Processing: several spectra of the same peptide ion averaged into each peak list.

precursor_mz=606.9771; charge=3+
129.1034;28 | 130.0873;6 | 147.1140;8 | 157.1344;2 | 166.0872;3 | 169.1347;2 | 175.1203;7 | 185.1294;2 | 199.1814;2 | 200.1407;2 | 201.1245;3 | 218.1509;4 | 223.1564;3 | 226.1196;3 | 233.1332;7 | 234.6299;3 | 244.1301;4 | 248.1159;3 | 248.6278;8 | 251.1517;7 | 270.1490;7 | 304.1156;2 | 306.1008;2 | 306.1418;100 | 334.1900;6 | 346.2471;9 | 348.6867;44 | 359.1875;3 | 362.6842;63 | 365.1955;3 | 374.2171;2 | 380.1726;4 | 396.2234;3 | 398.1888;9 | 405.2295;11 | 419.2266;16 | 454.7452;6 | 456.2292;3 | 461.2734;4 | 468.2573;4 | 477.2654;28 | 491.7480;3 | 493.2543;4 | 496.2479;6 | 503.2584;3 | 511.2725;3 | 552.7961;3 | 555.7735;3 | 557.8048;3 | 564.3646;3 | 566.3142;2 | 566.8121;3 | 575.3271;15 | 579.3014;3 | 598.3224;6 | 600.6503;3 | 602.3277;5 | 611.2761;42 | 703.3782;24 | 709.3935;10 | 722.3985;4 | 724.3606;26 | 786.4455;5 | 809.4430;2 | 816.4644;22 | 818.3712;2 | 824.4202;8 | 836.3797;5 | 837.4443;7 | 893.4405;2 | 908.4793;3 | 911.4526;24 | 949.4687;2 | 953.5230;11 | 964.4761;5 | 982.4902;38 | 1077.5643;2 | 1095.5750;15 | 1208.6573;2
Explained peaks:
- y1, 147.1140
- y2, 218.1509
- y3, 346.2471
- y4, 461.2734
- y6, 709.3935
- y7, 824.4202
- y8, 911.4526
- y8(2+), 456.2292
- y9, 982.4902
- y9(2+), 491.7480
- y10, 1095.5750
- y11, 1208.6573
- b3, 359.1875
- b4, 496.2479
- b4(2+), 248.6278
- b5, 611.2761
- b5(2+), 306.1418
- b6, 724.3606
- b6(2+), 362.6842
- b7, 837.4443
- b7(2+), 419.2266
- b8, 908.4793
- b8(2+), 454.7452
- b10(2+), 555.7735
- y1-H2O, 129.1034
- y1-NH3, 130.0873
- y2-H2O, 200.1407
- y2-NH3, 201.1245
- y8-H2O, 893.4405
- y9-H2O, 964.4761
- y10-H2O, 1077.5643
- a4, 468.2573
- a7, 809.4430
- int(IA-CO), 157.1344
- int(IA), 185.1294
- int(DK), 244.1301
- int(SDT), 304.1156
ID: RAMHDIIASDTFDKAK
Posterior probability: 99%
Modified residues: none; Monoisotopic mass: 1817.9094 Da; Intensity explained: 62%; Cleavages seen: 12 of 15

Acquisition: Species sampled: Escherichia coli. Fragmentation: HCD.